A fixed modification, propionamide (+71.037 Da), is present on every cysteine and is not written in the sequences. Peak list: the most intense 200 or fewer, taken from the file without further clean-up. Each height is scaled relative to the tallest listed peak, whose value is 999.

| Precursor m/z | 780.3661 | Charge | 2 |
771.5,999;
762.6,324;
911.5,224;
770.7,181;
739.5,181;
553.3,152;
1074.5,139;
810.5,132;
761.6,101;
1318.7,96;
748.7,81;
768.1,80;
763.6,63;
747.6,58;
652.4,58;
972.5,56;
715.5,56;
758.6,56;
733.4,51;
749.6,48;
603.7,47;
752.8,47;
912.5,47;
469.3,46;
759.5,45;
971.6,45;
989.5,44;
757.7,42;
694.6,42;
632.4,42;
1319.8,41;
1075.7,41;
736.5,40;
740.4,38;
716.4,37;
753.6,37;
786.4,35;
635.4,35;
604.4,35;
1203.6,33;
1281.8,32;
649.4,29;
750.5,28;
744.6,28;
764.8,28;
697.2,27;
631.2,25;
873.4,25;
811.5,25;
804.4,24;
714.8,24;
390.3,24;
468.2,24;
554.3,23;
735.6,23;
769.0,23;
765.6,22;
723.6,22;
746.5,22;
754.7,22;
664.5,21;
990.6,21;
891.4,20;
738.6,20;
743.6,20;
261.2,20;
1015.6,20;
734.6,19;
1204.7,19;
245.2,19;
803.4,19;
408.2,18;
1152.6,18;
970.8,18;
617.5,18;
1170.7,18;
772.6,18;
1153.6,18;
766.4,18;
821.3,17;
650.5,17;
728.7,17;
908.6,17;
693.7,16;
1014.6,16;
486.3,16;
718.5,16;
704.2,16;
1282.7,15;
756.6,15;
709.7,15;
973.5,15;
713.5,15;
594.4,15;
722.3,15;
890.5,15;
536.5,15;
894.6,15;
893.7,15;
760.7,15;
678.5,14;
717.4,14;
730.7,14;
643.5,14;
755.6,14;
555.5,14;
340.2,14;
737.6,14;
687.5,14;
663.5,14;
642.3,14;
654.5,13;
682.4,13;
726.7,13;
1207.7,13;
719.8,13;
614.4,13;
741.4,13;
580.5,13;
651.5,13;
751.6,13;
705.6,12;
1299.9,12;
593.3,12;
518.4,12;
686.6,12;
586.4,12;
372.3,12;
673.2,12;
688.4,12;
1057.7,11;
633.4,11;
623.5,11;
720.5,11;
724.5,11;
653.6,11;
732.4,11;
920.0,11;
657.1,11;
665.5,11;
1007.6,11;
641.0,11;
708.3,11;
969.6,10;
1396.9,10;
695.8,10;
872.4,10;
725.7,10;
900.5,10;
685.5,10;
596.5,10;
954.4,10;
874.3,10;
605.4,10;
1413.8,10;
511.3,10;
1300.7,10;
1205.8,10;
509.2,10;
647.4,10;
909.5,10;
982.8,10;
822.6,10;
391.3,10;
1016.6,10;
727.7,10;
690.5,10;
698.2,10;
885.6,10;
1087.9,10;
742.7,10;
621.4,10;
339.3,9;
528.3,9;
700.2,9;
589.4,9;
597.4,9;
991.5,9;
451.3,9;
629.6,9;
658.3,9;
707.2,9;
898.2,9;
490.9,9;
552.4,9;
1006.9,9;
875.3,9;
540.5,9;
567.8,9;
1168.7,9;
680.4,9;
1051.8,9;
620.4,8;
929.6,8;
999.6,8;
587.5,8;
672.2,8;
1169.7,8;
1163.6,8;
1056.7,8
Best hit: QLDEYTASVYENK
ID confidence: 0.99
Competing matches: none
Modified residues: none | Monoisotopic mass: 1558.7151 Da | Mass error: +1.6 ppm | Intensity explained: 43% | Backbone bonds with an ion: 9 of 12 | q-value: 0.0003 | Species: Clostridioides difficile | Neutral mass: 1558.718 Da | Stretches of unproven order: Q1-L2, E11-K13
Assignments: 771.5 precursor-H2O++ | 911.5 y8 | 739.5 y6 | 553.3 y4 | 1074.5 y9 | 810.5 y7 | 1318.7 y11 | 652.4 y5 | 733.4 b6-NH3 | 912.5 y8 isotope | 469.3 b4-NH3 | 989.5 b9-H2O | 632.4 b5-NH3 | 1319.8 y11 isotope | 1075.7 y9 isotope | 740.4 y6 isotope | 635.4 y5-NH3 | 1203.6 y10 | 649.4 b5 | 631.2 b5-H2O | 811.5 y7 isotope | 804.4 b7-NH3 | 390.3 y3 | 468.2 b4-H2O | 554.3 y4 isotope | 891.4 b8-NH3 | 734.6 b6-NH3 isotope | 1204.7 y10 isotope | 633.4 b5-NH3 isotope

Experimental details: The biological material was derived from Clostridioides difficile 630. Experimental condition: strain: 630Δerm; material: cells; extract: cytosolic protein fraction; medium: brain heart infusion (BHI) complex medium; time: late exponential phase; internal standard: 15N-labelled cells grown on 15N-CDCM. Proteolysis was carried out with trypsin. Fragmentation by CID; spectra measured on LTQ Orbitrap Velos. Low-resolution MS/MS; allow 0.5 m/z on fragment masses.